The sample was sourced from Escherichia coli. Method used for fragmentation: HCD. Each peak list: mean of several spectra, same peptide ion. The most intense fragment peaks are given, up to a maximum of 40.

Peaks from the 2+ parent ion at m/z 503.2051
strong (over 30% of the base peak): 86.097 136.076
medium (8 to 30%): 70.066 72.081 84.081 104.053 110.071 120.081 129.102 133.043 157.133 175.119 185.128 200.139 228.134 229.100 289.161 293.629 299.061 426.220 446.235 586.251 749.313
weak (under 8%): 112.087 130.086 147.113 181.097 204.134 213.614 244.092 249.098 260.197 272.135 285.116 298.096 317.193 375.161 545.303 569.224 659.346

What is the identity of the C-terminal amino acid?
Residue: arginine (R).

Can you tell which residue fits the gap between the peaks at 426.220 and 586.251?
Here the gap is 160.031, a match for cysteine (C) with carbamidomethylation with its residue mass of 160.031.

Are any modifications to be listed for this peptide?
Yes, report cyclised carbamidomethylation on C1 and carbamidomethylation on C4.

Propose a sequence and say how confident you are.
C[Pyro-carbamidomethyl]LYC[Carbamidomethyl]HNR
Assignment confidence: 99%
Alternatives: n/a

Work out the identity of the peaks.
175.119 [y1], 289.161 [y2], 426.220 [y3], 586.251 [y4], 293.629 [y4^2+], 749.313 [y5], 375.161 [y5^2+], 272.135 [y2-NH3], 569.224 [y4-NH3], 285.116 [y4-NH3^2+], 229.100 [a2], 298.096 [internal C[Carbamidomethyl]H], 86.097 [imm L/I], 110.071 [imm H], 112.087 [imm R-NH3], 133.043 [imm C(cam)], 136.076 [imm Y]

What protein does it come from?
Pyruvate formate-lyase 1-activating enzyme (pflA, P0A9N4), residues 34 to 40.

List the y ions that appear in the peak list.
y1, y2, y3, y4 and y5.